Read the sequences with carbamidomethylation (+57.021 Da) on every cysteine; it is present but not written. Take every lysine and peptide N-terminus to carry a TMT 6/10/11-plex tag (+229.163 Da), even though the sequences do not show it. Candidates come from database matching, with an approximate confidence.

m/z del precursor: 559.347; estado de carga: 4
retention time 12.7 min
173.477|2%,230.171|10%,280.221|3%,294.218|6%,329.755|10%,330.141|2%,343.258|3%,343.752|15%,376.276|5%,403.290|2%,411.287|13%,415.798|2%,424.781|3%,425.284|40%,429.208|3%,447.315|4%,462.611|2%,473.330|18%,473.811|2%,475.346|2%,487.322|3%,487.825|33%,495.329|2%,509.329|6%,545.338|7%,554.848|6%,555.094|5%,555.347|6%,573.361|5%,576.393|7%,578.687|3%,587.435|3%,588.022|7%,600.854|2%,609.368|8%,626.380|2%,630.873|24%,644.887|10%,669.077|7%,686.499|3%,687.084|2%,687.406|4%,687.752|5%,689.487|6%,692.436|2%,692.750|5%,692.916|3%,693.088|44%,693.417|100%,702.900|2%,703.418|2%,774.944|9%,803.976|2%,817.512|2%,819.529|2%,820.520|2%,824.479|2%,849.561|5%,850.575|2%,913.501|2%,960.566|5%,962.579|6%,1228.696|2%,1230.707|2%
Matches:
#1 KVYPAQDGSKPK (prob. 99%)
Chemical formula: C91[13C]16H176N20[15N]4O26
Share of listed intensity explained: 67%
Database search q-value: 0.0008
Protein: ABC transporter domain-containing protein (CHLRE_14g618400v5, A0A2K3CXR7)
Location: 720-731
Observed mass: 2233.359 Da
Residues the ladder does not order: G8-S9
Peak assignments: intact tag (230.171); b1^2 (294.218); b2^2 (343.752); y1 (376.276); y3^2 (415.798); b3^2 (425.284); y9^3 (462.611); y2 (473.330); b4^2 (473.811); y5^2 (487.825); b5^2 (509.329); y6^2 (545.338); prec-18^4 (554.848); prec-17^4 (555.094); prec-17^4 isotope (555.347); b6^2 (573.361); b1 (587.435); b10^3 (588.022); y7-17^2 (600.854); y7^2 (609.368); b7^2 (630.873); y8^2 (644.887); b2 (686.499); y9^2 (693.417); b9^2 (702.900); y10^2 (774.944); y11^2 (824.479); b3 (849.561)

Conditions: Sample origin: Chlamydomonas reinhardtii. Cleavage enzyme: trypsin. Acquisition details: instrument Orbitrap Fusion, fragmentation HCD.